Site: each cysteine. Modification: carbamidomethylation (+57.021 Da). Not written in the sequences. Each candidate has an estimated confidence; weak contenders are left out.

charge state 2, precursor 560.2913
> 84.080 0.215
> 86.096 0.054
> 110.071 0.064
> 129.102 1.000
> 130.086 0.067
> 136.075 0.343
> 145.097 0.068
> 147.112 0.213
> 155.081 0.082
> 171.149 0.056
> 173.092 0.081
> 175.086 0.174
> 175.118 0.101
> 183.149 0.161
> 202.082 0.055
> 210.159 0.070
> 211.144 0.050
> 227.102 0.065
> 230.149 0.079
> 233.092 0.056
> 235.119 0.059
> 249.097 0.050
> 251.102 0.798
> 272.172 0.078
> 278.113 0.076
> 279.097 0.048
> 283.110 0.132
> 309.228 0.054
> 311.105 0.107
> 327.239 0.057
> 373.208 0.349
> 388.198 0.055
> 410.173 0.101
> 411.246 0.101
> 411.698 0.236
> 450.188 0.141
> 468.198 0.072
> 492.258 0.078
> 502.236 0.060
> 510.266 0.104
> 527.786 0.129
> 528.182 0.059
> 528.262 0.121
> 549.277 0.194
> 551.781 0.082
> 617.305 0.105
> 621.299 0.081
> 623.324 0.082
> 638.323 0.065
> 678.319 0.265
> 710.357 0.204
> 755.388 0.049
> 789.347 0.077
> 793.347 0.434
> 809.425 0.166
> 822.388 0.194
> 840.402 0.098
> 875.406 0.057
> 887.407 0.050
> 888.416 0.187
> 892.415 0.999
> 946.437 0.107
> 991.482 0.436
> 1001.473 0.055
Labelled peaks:
175.118	y1
272.172	y2
492.258	y4
549.277	y5
678.319	y6
793.347	y7
892.415	y8
991.482	y9
327.239	b3
210.159	b2-H2O
211.144	b2-NH3
309.228	b3-H2O
551.781	parent-NH3++
278.113	int GGY
84.080	imm. K-NH3
136.075	imm. Y
Proposed sequence: KVVDEGGYPR
Estimated probability: 99%
Molecular formula: C49H78N14O16 | Calculated monoisotopic mass: 1118.5720 Da | Precursor error: -3.5 ppm | Bonds covered: 8 of 9 | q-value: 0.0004 | Taxon: Prevotella intermedia | Measured neutral mass: 1118.568 Da | Specificity: one end was not made by the enzyme

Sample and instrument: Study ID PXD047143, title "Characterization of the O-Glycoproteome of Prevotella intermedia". The sample is from Prevotella intermedia ATCC 25611 = DSM 20706. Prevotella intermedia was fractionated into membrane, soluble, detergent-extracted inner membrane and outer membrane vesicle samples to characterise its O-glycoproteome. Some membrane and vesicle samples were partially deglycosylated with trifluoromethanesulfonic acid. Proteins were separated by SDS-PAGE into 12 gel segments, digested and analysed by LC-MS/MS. Sample conditions: strain: ATCC 25611. The digest was prepared with trypsin. For these measurements the instrument was Orbitrap Fusion Lumos.